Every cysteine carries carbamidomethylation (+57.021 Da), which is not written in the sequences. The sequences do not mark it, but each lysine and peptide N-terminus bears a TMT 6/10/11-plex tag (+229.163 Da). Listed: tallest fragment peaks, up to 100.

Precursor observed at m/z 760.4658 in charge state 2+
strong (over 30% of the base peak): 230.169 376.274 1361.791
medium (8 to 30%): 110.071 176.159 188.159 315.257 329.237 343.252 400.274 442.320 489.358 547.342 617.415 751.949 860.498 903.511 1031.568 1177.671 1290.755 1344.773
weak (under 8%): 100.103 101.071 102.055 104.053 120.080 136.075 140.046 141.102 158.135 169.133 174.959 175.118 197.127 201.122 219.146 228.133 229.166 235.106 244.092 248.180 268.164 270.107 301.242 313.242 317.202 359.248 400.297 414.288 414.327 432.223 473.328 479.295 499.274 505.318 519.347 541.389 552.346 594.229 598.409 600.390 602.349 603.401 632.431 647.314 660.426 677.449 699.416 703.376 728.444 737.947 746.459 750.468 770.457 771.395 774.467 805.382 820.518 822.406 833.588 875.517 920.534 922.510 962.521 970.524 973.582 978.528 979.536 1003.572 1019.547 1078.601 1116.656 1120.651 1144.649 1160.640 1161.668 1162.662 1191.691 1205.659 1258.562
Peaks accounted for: 376.274 = y1, 489.358 = y2, 617.415 = y3, 746.459 = y4, 860.498 = y5, 973.582 = y6, 1120.651 = y7, 1177.671 = y8, 343.252 = b1, 400.274 = b2, 547.342 = b3, 660.426 = b4, 774.467 = b5, 903.511 = b6, 1031.568 = b7, 1144.649 = b8, 359.248 = y1-NH3, 600.390 = y3-NH3, 728.444 = y4-H2O, 1160.640 = y8-NH3, 315.257 = a1, 519.347 = a3, 632.431 = a4, 875.517 = a6, 1003.572 = a7, 1116.656 = a8, 751.949 = prec-NH3²⁺, 228.133 = internal-LN, 244.092 = internal-NE, 432.223 = internal-GFLN, 101.071 = immonium Q, 102.055 = immonium E, 120.080 = immonium F, 230.169 = cleaved tag
Likeliest peptide: IGFLNEQLK (99%)
Molecular formula: C65[13C]8H120N14[15N]2O18 | Calculated mass: 1518.9176 Da | Mass error: -0.3 ppm | Intensity explained: 60% | Bond coverage: 8 of 8 | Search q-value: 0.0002 | From protein: Tropomyosin (NEMVEDRAFT_v1g109978, A7S9G3) | Measured neutral mass: 1518.917 Da | Order not shown by the fragments: none

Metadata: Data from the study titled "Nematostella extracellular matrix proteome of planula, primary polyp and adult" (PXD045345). Material from Nematostella vectensis was analysed. Mesoglea decellularized with N-lauryl-sarcosinate and water washes; proteins solubilized in 1 M DTT at 90 °C, TCA precipitated, SP3 trypsin digestion, TMT10plex labelling pooled as TMT9plex, offline high pH RP fractionation, LC-MS/MS on Q Exactive. Conditions of this sample: material: decellularized mesoglea (extracellular matrix). Proteins were proteolysed with trypsin. Recorded on Q Exactive.